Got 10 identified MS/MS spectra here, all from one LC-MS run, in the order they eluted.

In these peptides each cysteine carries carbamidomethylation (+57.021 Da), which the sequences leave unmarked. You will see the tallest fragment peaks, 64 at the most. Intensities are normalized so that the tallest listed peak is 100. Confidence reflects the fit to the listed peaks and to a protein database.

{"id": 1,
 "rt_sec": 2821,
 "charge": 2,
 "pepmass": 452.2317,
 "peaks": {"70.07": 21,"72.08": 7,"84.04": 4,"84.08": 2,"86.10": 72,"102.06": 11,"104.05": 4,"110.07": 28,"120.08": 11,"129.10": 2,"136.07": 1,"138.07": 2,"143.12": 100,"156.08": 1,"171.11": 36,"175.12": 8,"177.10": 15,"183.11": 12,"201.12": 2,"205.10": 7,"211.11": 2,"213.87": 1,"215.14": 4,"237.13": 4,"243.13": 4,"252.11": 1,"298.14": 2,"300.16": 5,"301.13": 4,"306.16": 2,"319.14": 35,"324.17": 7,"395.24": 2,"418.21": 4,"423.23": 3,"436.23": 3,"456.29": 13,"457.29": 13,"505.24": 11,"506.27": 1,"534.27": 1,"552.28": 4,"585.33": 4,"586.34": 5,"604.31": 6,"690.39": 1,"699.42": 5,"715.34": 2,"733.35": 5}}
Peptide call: GLEVSVHY
Match confidence: 99%
Lower-ranked matches: none in contention
Peak assignments:
| m/z | ion |
|---|---|
| 72.08 | imm V |
| 84.04 | imm E-H2O |
| 86.10 | imm L/I |
| 102.06 | imm E |
| 110.07 | imm H |
| 136.07 | imm Y |
| 143.12 | a2 |
| 171.11 | b2 |
| 215.14 | internal LE-CO |
| 237.13 | internal VH |
| 243.13 | internal LE |
| 300.16 | b3 |
| 301.13 | y2-H2O |
| 306.16 | internal SVH-H2O |
| 319.14 | y2 |
| 324.17 | internal SVH |
| 418.21 | y3 |
| 423.23 | internal VSVH |
| 505.24 | y4 |
| 604.31 | y5 |
| 715.34 | y6-H2O |
| 733.35 | y6 |

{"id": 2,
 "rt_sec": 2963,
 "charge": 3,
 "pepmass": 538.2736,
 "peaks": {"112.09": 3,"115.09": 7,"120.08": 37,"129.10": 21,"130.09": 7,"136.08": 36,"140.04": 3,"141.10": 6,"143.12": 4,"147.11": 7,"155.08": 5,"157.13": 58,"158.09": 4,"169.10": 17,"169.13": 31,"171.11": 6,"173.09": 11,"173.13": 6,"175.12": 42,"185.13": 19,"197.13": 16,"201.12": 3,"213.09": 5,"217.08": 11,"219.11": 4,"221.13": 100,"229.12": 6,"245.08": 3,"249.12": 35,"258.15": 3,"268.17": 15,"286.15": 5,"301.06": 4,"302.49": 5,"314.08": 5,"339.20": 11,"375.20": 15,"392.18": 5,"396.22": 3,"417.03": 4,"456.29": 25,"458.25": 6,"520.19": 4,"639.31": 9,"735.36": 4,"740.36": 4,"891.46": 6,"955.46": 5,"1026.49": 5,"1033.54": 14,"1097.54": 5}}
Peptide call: TFAPVAAGVGHM(ox)PWR
Match confidence: 90%
Lower-ranked matches: none in contention
Peak assignments:
| m/z | ion |
|---|---|
| 112.09 | imm R-NH3 |
| 120.08 | imm F |
| 158.09 | y1-NH3 |
| 175.12 | y1 |
| 221.13 | a2 |
| 249.12 | b2 |
| 268.17 | internal APV |
| 339.20 | internal APVA |
| 396.22 | internal PVAAG |
| 458.25 | y3 |
| 891.46 | y8-CH4SO |
| 955.46 | y8 |
| 1026.49 | y9 |
| 1033.54 | y10-CH4SO |
| 1097.54 | y10 |

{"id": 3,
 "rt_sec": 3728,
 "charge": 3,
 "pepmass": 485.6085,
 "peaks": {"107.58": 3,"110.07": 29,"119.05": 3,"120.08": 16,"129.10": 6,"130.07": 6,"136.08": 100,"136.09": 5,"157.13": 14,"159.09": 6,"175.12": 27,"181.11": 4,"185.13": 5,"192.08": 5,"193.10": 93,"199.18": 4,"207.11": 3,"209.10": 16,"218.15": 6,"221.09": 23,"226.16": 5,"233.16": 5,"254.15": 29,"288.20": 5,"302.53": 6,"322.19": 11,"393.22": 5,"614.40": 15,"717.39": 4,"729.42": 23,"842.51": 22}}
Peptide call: GYAIAHLDGGVILR
Match confidence: 90%
Lower-ranked matches: none in contention
Peak assignments:
| m/z | ion |
|---|---|
| 110.07 | imm H |
| 136.08 | imm Y |
| 157.13 | internal AI-CO |
| 175.12 | y1 |
| 181.11 | internal AH-CO |
| 185.13 | internal AI |
| 193.10 | a2 |
| 209.10 | internal AH |
| 221.09 | b2 |
| 288.20 | y2 |
| 322.19 | internal IAH |
| 393.22 | internal AIAH |
| 614.40 | y6 |
| 729.42 | y7 |
| 842.51 | y8 |

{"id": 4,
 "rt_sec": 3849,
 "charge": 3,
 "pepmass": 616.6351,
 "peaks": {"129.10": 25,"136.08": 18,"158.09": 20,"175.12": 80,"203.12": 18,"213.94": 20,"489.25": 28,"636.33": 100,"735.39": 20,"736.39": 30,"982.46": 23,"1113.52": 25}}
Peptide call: SDARPAPGTEMVFQWR
Match confidence: 90%
Lower-ranked matches: none in contention
Peak assignments:
| m/z | ion |
|---|---|
| 158.09 | y1-NH3 |
| 175.12 | y1 |
| 489.25 | y3 |
| 636.33 | y4 |
| 735.39 | y5 |
| 982.46 | b10 |
| 1113.52 | b11 |

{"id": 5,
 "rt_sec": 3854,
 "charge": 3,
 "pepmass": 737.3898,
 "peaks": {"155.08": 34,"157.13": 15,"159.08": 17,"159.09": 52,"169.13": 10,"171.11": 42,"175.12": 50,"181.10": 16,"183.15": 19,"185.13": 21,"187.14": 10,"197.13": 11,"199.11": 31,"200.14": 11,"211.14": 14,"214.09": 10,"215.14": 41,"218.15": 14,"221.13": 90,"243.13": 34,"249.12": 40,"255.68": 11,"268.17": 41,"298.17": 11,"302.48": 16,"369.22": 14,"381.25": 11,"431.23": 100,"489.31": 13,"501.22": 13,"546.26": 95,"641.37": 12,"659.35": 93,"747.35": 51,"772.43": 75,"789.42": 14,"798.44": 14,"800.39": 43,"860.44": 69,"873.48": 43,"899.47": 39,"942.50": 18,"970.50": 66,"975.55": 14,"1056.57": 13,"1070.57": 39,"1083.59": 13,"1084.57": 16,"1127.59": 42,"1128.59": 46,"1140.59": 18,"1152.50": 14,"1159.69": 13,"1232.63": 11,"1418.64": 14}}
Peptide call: IGRGTEEGVAIGPLIDEDAVAK
Match confidence: 90%
Lower-ranked matches: none in contention
Peak assignments:
| m/z | ion |
|---|---|
| 171.11 | b2 |
| 200.14 | y2-H2O |
| 218.15 | y2 |
| 268.17 | internal IGP |
| 381.25 | internal IGPL |
| 747.35 | y7 |
| 800.39 | b8 |
| 860.44 | y8 |
| 899.47 | b9 |
| 942.50 | y19²⁺ |
| 970.50 | b10 |
| 1070.57 | y10 |
| 1083.59 | b11 |
| 1127.59 | y11 |
| 1128.59 | y11+i |
| 1140.59 | b12 |
Probable co-eluting peptide: TFM(ox)PTAKDEDWTLIDAGQR, 3+, precursor 737.68. Ions: y1 175.12, b2 249.12, y4 431.23, y5 546.26, y6 659.35, y7 772.43, y8 873.48, b10 1152.50

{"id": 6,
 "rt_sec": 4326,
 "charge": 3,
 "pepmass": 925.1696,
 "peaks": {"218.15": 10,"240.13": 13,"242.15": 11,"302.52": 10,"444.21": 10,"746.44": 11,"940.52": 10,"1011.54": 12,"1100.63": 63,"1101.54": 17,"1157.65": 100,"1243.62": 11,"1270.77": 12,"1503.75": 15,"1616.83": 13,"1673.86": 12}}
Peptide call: AGISDPGRPTGSFLFLGPTGVGKTELAK
Match confidence: 90%
Lower-ranked matches: none in contention
Peak assignments:
| m/z | ion |
|---|---|
| 218.15 | y2 |
| 242.15 | b3 |
| 444.21 | b5 |
| 746.44 | y7 |
| 1100.63 | y11 |
| 1157.65 | y12 |
| 1243.62 | b13 |
| 1503.75 | b15 |
| 1616.83 | b16 |
| 1673.86 | b17 |

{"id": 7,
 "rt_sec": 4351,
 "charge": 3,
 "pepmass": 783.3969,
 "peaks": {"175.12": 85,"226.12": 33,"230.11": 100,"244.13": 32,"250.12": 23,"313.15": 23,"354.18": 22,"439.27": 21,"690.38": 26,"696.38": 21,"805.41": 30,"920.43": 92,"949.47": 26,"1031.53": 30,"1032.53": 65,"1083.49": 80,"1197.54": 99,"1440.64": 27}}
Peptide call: TQPQGALLVGSVNYDDAETTIR
Match confidence: 90%
Lower-ranked matches: none in contention
Peak assignments:
| m/z | ion |
|---|---|
| 175.12 | y1 |
| 226.12 | internal QP |
| 230.11 | b2 |
| 244.13 | internal VGS |
| 354.18 | internal QPQ |
| 690.38 | y6 |
| 805.41 | y7 |
| 920.43 | y8 |
| 1083.49 | y9 |
| 1197.54 | y10 |
| 1440.64 | y13 |

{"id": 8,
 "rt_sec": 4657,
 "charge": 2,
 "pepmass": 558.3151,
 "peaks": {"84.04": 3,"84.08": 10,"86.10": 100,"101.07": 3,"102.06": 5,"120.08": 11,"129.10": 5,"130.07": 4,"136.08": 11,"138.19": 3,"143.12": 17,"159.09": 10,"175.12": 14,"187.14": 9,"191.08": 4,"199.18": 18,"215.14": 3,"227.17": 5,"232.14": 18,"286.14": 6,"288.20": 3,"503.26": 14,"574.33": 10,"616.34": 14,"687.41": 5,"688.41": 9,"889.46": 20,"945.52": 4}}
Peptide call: ILSWLGVDGR
Match confidence: 99%
Lower-ranked matches: none in contention
Peak assignments:
| m/z | ion |
|---|---|
| 86.10 | imm L/I |
| 159.09 | imm W |
| 175.12 | y1 |
| 199.18 | a2 |
| 227.17 | b2 |
| 232.14 | y2 |
| 503.26 | y5 |
| 616.34 | y6 |
| 889.46 | y8 |

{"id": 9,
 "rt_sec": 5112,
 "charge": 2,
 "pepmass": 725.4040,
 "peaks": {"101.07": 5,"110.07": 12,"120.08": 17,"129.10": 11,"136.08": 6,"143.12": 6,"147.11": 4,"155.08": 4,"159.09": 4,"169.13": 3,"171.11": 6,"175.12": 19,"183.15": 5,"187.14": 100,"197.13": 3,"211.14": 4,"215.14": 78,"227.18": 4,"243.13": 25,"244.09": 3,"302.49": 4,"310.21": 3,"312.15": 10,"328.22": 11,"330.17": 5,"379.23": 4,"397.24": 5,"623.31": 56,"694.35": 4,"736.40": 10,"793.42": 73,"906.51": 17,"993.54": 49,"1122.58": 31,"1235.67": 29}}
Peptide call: TILESLGLPTSYR
Match confidence: 99%
Lower-ranked matches: none in contention
Peak assignments:
| m/z | ion |
|---|---|
| 136.08 | imm Y |
| 143.12 | internal LG-CO |
| 171.11 | internal LG |
| 175.12 | y1 |
| 183.15 | internal LP-CO |
| 187.14 | a2 |
| 197.13 | b2-H2O |
| 211.14 | internal LP |
| 215.14 | b2 |
| 227.18 | internal IL |
| 243.13 | internal LE |
| 310.21 | b3-H2O |
| 312.15 | internal LES-H2O |
| 328.22 | b3 |
| 330.17 | internal LES |
| 623.31 | y5 |
| 736.40 | y6 |
| 793.42 | y7 |
| 906.51 | y8 |
| 993.54 | y9 |
| 1122.58 | y10 |
| 1235.67 | y11 |

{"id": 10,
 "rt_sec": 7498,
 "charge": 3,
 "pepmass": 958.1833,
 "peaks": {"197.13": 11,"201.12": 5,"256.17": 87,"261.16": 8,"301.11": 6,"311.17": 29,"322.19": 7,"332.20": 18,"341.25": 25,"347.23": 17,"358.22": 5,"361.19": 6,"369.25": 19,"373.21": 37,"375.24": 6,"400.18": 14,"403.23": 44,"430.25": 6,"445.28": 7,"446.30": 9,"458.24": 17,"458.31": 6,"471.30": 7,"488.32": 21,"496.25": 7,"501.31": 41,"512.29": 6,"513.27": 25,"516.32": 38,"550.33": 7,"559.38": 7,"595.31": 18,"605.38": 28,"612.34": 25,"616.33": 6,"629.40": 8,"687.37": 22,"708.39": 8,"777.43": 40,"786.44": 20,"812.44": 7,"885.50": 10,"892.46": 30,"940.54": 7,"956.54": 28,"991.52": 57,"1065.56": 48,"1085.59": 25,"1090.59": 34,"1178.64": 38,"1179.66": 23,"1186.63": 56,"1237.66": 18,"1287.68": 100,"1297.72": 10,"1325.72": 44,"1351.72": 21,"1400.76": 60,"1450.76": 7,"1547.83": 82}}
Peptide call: LVTHVGETIDIFPVNFVVDGDGILFR
Match confidence: 99%
Lower-ranked matches: none in contention
Peak assignments:
| m/z | ion |
|---|---|
| 311.17 | internal PVN |
| 322.19 | y2 |
| 361.19 | internal VNF |
| 458.24 | internal FPVN |
| 550.33 | b5 |
| 605.38 | y5 |
| 777.43 | y7 |
| 892.46 | y8 |
| 991.52 | y9 |
| 1065.56 | b10 |
| 1090.59 | y10 |
| 1178.64 | b11 |
| 1237.66 | y11 |
| 1297.72 | a12 |
| 1325.72 | b12 |
| 1351.72 | y12 |
| 1450.76 | y13 |
| 1547.83 | y14 |

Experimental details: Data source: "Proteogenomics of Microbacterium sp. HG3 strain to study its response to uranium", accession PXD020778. Species of origin: Microbacterium sp. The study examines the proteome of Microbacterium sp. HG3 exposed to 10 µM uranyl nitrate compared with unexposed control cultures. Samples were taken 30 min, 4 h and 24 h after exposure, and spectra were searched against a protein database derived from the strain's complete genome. The digest was prepared with trypsin. MS/MS acquired on Q Exactive HF.